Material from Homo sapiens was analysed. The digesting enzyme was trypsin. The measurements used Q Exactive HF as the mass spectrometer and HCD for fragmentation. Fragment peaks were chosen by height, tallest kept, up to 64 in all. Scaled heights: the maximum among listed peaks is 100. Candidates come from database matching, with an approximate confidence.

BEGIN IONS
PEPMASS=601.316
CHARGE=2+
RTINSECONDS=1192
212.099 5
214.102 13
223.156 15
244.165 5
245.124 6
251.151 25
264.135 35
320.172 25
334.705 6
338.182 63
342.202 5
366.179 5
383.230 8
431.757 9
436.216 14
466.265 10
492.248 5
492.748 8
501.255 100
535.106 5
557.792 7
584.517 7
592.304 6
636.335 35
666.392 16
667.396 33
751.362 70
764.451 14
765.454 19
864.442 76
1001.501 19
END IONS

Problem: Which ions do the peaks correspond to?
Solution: {"436.216": "y4+", "636.335": "y5+", "751.362": "y6+", "864.442": "y7+", "1001.501": "y8+", "501.255": "y8++", "557.792": "y9++", "338.182": "b3+", "245.124": "y2-NH3+", "492.248": "y8-H2O++", "320.172": "b3-H2O+", "592.304": "prec-H2O++", "223.156": "internal-LH-CO", "251.151": "internal-LH", "366.179": "internal-HLD"}

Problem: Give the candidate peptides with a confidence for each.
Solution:
1. SLHLDK[Lactyl]SSSR, probability 0.90